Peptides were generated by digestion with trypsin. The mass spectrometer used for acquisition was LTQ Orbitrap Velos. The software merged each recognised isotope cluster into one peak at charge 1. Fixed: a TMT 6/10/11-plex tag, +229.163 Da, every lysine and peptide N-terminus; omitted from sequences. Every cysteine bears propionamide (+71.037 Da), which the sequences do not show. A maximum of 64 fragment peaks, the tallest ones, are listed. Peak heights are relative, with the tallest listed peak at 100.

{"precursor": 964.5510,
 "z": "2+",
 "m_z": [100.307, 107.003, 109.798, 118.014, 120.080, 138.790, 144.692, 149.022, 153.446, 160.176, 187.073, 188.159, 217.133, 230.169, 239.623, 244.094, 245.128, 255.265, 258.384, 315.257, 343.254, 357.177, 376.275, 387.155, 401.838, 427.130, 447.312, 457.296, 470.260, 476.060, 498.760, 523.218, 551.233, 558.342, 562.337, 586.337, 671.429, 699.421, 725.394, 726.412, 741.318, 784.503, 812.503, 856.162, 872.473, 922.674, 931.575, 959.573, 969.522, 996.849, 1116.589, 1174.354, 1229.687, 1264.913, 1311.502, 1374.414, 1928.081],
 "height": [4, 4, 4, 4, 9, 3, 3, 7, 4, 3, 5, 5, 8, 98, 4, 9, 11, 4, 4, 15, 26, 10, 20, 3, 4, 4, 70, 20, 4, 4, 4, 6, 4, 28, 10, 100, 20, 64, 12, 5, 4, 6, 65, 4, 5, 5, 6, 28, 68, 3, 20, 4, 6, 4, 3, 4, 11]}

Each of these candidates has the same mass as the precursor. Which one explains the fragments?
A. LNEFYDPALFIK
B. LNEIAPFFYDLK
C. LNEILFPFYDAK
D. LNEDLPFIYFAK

C fits best.

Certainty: 99%
Fragment annotation: 120.08 imm. F, 187.07 int DA, 217.13 int FP-28, 230.17 tag ion, 244.09 int NE, 245.13 int FP, 315.26 a1, 343.25 b1, 357.18 int NEI, 376.28 y1, 447.31 y2, 457.30 b2, 470.26 int NEIL, 523.22 int PFYD, 558.34 a3, 562.34 y3, 586.34 b3, 671.43 a4, 699.42 b4, 725.39 y4, 812.50 b5, 872.47 y5, 931.58 a6, 959.57 b6, 969.52 y6, 1116.59 y7, 1229.69 y8, 1928.08 prec